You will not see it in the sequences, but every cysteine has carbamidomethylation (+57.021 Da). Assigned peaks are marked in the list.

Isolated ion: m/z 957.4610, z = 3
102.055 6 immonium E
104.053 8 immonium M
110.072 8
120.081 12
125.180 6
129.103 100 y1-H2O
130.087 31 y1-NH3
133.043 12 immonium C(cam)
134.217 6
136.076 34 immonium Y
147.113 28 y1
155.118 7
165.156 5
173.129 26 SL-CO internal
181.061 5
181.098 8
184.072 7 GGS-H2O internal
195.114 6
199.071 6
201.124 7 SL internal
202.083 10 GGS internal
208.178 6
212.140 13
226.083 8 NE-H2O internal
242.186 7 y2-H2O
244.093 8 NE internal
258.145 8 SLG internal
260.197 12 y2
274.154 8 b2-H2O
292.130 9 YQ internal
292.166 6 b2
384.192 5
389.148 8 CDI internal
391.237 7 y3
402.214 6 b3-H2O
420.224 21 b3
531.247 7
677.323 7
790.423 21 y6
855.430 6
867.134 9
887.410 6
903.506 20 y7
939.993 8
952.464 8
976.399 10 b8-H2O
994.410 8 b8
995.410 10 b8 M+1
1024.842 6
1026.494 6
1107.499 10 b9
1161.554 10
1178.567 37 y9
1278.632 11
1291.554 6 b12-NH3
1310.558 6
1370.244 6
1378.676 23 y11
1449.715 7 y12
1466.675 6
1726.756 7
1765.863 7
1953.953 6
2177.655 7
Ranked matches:
1) KYQNEEDSLGGSLATVCDINREMLK | 99%
Formula: C119H196N34O44S2 | Calculated monoisotopic mass: 2869.3586 Da | Precursor mass error: +0.9 ppm | Cleavages seen: 12 of 24 | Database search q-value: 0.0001 | Observed mass: 2869.361 Da | Residues the ladder does not order: K1-Y2, N4-S8, G10-L13, T15-V16, C17-D18, N20-E22

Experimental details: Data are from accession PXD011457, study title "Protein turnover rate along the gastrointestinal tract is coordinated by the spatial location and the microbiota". Sample from Mus musculus. Protease used: trypsin. Fragmented by HCD.